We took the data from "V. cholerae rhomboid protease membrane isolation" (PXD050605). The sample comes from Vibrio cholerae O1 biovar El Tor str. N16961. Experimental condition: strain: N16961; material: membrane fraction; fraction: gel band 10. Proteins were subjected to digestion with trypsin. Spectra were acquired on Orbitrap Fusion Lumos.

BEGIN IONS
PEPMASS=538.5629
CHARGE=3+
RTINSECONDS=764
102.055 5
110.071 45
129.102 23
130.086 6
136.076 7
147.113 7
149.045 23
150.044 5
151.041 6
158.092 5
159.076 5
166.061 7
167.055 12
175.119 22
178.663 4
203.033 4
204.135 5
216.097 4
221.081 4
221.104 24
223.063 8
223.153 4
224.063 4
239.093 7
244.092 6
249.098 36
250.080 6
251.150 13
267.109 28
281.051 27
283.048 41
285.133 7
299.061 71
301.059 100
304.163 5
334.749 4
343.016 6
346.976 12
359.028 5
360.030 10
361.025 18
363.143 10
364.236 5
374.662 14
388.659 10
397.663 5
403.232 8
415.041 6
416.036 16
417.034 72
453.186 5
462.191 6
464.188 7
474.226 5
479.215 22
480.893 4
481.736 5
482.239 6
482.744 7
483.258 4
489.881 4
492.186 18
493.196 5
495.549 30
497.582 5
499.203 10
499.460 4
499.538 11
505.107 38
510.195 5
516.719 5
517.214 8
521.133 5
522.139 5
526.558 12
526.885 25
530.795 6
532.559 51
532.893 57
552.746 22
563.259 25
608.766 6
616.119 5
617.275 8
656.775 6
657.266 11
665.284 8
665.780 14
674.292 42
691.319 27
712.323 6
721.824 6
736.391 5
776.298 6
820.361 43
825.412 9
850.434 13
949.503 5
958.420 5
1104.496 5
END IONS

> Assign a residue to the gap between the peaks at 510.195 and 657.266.
The spacing comes out at 147.071. That corresponds to phenylalanine (F), residue mass 147.068.

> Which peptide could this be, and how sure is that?
EHNEFHEQC[Carbamidomethyl]VER
P(correct): 99%

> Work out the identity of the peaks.
- a1, 102.055
- immonium H, 110.071
- y1-NH3, 158.092
- y1, 175.119
- b2-H2O, 249.098
- b2, 267.109
- y2, 304.163
- b3-H2O, 363.143
- b6-H2O^2+, 388.659
- b6^2+, 397.663
- y3, 403.232
- b7-H2O^2+, 453.186
- b7^2+, 462.191
- y7^2+, 479.215
- b4-H2O, 492.186
- y11^3+, 495.549
- b4, 510.195
- b8-H2O^2+, 517.214
- precursor-H2O^3+, 532.559
- precursor-NH3^3+, 532.893
- y8^2+, 552.746
- y4, 563.259
- y9-NH3^2+, 608.766
- y9^2+, 617.275
- b5, 657.266
- y10-H2O^2+, 665.284
- y10-NH3^2+, 665.780
- y10^2+, 674.292
- y5, 691.319
- b6-H2O, 776.298
- y6, 820.361
- y8, 1104.496